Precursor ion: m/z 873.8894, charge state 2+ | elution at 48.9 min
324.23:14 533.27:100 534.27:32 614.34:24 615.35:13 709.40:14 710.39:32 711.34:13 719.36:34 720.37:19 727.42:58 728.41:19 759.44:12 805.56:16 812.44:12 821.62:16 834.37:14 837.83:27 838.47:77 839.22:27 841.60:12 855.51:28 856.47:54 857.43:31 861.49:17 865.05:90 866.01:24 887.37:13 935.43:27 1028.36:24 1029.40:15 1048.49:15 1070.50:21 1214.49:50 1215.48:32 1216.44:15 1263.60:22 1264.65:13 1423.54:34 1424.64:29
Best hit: HWC[+57.0215]SQLTDADGPFGR
Confidence: very high, 99%
Elemental formula: C75H107N23O24S
Monoisotopic mass: 1745.7580 Da
Matched intensity: 52%
Bonds covered: 8 of 14
Protein match: Mucin-5AC (MUC5AC, P98088)
Position in protein: 629-643
Protein's organism: Homo sapiens
Observed mass: 1745.764 Da
Specificity: one end was not made by the enzyme
Assignments: 324.23 [b2], 533.27 [y5], 534.27 [y5 M+1], 719.36 [y7], 720.37 [y7 M+1], 805.56 [y14 2+], 812.44 [b6], 834.37 [y8], 865.05 [p-H2O 2+], 935.43 [y9], 1028.36 [b8], 1029.40 [b8 M+1], 1048.49 [y10], 1214.49 [b10], 1215.48 [b10 M+1], 1263.60 [y12], 1264.65 [y12 M+1], 1423.54 [y13], 1424.64 [y13 M+1]

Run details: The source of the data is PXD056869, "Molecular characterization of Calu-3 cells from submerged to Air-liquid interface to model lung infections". The sample was taken from Homo sapiens. The sample: strain: Calu-3; material: lung epithelial cells. The proteins underwent trypsin digestion. Spectra were recorded on LTQ Orbitrap Velos using CID fragmentation. Fragments were measured at unit resolution, so match them within 0.5 m/z.